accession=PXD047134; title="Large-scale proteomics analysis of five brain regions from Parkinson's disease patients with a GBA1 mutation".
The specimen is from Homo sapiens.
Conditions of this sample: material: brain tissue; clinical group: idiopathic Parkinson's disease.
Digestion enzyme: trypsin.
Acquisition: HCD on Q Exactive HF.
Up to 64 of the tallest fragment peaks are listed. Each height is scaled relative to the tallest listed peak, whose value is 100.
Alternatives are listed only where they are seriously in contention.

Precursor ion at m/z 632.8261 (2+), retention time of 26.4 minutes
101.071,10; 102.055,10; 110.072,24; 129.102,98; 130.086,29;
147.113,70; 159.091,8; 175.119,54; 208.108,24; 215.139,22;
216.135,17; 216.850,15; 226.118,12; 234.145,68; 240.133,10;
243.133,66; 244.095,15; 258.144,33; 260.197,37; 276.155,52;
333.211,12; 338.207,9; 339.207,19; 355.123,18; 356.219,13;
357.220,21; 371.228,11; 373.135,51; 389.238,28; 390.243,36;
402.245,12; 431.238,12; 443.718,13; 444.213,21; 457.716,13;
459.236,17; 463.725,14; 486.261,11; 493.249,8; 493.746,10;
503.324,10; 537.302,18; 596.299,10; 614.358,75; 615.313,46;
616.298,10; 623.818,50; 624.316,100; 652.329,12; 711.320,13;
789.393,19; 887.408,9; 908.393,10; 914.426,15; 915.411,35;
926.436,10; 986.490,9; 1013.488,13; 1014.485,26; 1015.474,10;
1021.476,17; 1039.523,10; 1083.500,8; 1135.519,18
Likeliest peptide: QPIHHN[+0.9840]GFVSK (confidence 99%)
Modifications: deamidation on N6
Molecular formula: C57H85N17O16
Calculated monoisotopic mass: 1263.6360 Da
Precursor mass error: +1.3 ppm
Explained intensity: 48%
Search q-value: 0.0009
From protein: DmX-like protein 2 (DMXL2, Q8TDJ6)
Protein positions: 1088-1098
Taxon: Homo sapiens
Order taken from the database: Q1-P2, G7-F8
Annotation: 624.32 -> precursor-NH3++, 129.10 -> y1-H2O, 147.11 -> y1, 234.15 -> y2, 623.82 -> precursor-H2O++, 915.41 -> b8-NH3, 130.09 -> y1-NH3, 1014.49 -> b9-NH3, 208.11 -> b2-H2O, 110.07 -> imm. H, 789.39 -> y7, 339.21 -> b3, 537.30 -> y5, 216.14 -> y2-H2O, 459.24 -> b4-NH3, 914.43 -> b8-H2O, 463.73 -> y8++, 711.32 -> b6-NH3, 457.72 -> b8-H2O++, 1013.49 -> b9-H2O, 333.21 -> y3, 652.33 -> y6, 226.12 -> b2, 101.07 -> a1, 926.44 -> y8, 1039.52 -> y9, 596.30 -> b5-NH3